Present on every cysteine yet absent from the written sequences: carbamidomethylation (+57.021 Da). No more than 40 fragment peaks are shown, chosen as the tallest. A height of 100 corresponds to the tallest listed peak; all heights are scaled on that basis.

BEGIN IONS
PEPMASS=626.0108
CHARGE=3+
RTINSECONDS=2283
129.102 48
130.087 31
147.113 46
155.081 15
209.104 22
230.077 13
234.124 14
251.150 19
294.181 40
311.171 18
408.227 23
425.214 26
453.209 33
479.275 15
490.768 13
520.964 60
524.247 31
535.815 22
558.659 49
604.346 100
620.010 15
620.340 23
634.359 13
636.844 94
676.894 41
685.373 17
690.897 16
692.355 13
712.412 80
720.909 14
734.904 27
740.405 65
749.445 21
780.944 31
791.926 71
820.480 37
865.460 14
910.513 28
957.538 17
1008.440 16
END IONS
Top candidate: SDLHAHKLRVDPVNFK
Probability correct: 99%
Modified residues: none | Mass error: -0.5 ppm | Neutral mass: 1875.011 Da | Residues whose order the peaks leave open: S1-D2, H6-D11
Peak identities: 604.346 = y5+ | 636.844 = b11++ | 712.412 = y12++ | 791.926 = b14++ | 520.964 = y13+++ | 558.659 = y14+++ | 129.102 = y1-H2O+ | 147.113 = y1+ | 676.894 = y11++ | 294.181 = y2+ | 453.209 = b4+ | 780.944 = y13++ | 130.087 = y1-NH3+ | 524.247 = b5+ | 734.904 = b13++ | 425.214 = a4+ | 620.340 = precursor-NH3+++ | 408.227 = y3+ | 209.104 = int. HA | 251.150 = int. LH | 311.171 = int. PVN | 685.373 = b12++ | 620.010 = precursor-H2O+++ | 865.460 = b15++

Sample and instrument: The origin of the sample is Homo sapiens. Frozen tissue, N-glycan release, ethanol protein precipitation; urea denaturation, DTT/IAA, Lys-C/trypsin digestion, C18 desalting; nanoAcquity UHPLC with Q Exactive Plus, data-dependent acquisition (top 15), label-free, technical triplicates. Sample details: material: lung tissue; clinical group: adjacent non-malignant lung tissue; method: nanoLC-MS/MS, Q Exactive Plus, data-dependent, label-free. The data were collected using HCD fragmentation.